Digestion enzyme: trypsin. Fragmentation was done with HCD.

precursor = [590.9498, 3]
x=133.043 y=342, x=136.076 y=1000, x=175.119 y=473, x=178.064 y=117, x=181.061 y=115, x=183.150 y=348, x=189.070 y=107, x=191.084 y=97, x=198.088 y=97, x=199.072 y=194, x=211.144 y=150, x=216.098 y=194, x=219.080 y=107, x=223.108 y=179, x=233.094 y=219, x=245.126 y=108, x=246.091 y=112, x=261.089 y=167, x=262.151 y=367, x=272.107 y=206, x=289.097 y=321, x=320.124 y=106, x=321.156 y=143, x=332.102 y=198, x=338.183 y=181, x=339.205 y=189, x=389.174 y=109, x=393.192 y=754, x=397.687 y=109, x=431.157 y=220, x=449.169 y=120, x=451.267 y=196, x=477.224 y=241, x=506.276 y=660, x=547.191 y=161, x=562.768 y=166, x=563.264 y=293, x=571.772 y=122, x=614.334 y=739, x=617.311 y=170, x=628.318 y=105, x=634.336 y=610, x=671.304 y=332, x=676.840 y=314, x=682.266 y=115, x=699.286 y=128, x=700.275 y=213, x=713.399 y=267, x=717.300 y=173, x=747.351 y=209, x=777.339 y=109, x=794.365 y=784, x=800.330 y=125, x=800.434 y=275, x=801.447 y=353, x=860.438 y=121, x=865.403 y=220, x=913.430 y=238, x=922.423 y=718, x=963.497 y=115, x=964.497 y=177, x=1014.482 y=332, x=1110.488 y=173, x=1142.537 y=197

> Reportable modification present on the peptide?
No, none to report.

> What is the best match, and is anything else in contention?
ASMEPIQTLEGHGGMGR 0.99

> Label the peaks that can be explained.
- 175.12: y1
- 477.22: y5
- 671.30: y7
- 913.43: y9
- 1014.48: y10
- 1142.54: y11
- 571.77: y11(2+)
- 628.32: y12(2+)
- 676.84: y13(2+)
- 562.77: y11-18(2+)
- 563.26: y11-17(2+)
- 272.11: b3-18
Likely co-fragmented peptide: SQC[Carbamidomethyl]NGLGMGAC[Carbamidomethyl]QIMSR (3+, m/z 590.59): b2 216.10, y2 262.15, y3 393.19, y4 506.28, b5 547.19, y5 634.34, b7 717.30, y6 794.37, y7 865.40, y8 922.42, y10 1110.49